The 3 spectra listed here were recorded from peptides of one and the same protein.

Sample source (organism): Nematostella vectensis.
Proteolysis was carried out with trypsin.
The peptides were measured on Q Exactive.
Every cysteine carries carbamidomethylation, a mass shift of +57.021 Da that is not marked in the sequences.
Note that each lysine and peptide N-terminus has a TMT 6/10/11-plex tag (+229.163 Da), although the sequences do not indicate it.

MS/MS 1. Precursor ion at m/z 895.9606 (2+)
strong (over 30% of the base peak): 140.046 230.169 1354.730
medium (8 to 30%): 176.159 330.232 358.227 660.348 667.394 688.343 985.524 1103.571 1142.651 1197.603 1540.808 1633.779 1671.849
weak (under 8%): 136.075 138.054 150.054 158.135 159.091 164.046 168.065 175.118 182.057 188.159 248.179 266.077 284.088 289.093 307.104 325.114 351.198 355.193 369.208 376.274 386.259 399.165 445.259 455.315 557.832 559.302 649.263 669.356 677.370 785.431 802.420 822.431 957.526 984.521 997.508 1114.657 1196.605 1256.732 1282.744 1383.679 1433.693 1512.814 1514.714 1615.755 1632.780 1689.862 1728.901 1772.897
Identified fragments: y5 = 649.26 | y7 = 1103.57 | y10 = 1433.69 | b1 = 358.23 | b2 = 445.26 | b3 = 559.30 | b4 = 688.34 | b6 = 1142.65 | b8 = 1354.73 | b9 = 1540.81 | b10 = 1671.85 | b8-NH3++ = 669.36 | a1 = 330.23 | a4 = 660.35 | a6 = 1114.66 | a9 = 1512.81 | int(PDW) = 399.17 | int(PK) = 455.32 | int(PKPD) = 667.39 | imm(W) = 159.09 | intact tag = 230.17
Best match: QSNEPKPDWMT
Reliability: 0.99

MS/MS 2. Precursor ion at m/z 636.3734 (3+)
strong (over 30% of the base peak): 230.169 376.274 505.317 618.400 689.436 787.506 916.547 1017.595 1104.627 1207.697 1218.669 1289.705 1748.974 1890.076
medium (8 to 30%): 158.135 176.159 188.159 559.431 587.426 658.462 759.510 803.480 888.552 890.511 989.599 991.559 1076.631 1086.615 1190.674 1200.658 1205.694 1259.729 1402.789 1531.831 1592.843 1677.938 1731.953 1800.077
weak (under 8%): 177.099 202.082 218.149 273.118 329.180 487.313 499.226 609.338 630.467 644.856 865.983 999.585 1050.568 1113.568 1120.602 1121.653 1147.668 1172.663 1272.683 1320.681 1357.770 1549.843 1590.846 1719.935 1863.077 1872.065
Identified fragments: y1 = 376.27 | y2 = 505.32 | y3 = 618.40 | y4 = 689.44 | y5 = 803.48 | y6 = 890.51 | y7 = 991.56 | y8 = 1120.60 | y10 = 1320.68 | b1 = 587.43 | b2 = 658.46 | b3 = 787.51 | b4 = 916.55 | b5 = 1017.60 | b6 = 1104.63 | b7 = 1218.67 | b8 = 1289.71 | b9 = 1402.79 | b10 = 1531.83 | b5-H2O = 999.59 | b6-H2O = 1086.62 | b7-H2O = 1200.66 | b8-NH3 = 1272.68 | a1 = 559.43 | a2 = 630.47 | a3 = 759.51 | a4 = 888.55 | a5 = 989.60 | a6 = 1076.63 | a7 = 1190.67 | int(SN) = 202.08 | int(SNA) = 273.12 | intact tag = 230.17
Best match: KAEETSNALQ(+0.98)K
Reliability: 0.99

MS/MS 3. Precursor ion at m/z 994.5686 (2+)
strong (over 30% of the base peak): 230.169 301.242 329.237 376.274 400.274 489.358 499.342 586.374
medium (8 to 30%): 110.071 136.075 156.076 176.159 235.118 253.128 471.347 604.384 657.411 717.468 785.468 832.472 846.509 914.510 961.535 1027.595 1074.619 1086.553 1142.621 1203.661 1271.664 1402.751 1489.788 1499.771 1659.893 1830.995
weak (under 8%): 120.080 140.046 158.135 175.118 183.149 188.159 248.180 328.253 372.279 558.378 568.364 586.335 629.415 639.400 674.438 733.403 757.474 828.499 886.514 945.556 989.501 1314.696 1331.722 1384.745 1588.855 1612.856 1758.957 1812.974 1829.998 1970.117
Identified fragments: y1 = 376.27 | y2 = 489.36 | y3 = 604.38 | y4 = 717.47 | y5 = 846.51 | y6 = 961.54 | y7 = 1074.62 | y8 = 1203.66 | y9 = 1331.72 | y10 = 1402.75 | y11 = 1489.79 | y12 = 1588.86 | y13 = 1659.89 | b1 = 329.24 | b2 = 400.27 | b3 = 499.34 | b4 = 586.37 | b5 = 657.41 | b6 = 785.47 | b7 = 914.51 | b8 = 1027.60 | b9 = 1142.62 | b10 = 1271.66 | b11 = 1384.75 | b12 = 1499.77 | b13 = 1612.86 | y5-H2O = 828.50 | y9-NH3 = 1314.70 | b4-H2O = 568.36 | b5-H2O = 639.40 | a1 = 301.24 | a2 = 372.28 | a3 = 471.35 | a4 = 558.38 | a5 = 629.42 | a6 = 757.47 | a7 = 886.51 | intact tag = 230.17
Best match: VAVSAQELDELDLK
Reliability: 0.99

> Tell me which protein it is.
Uncharacterized protein (NEMVEDRAFT_v1g233305, A7SK16).

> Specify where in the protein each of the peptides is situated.
VAVSAQELDELDLK (233-246), KAEETSNALQK (256-266), QSNEPKPDWMT (349-359).

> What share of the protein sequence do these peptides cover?
The protein has 446 residues and they cover 36 of them (8%).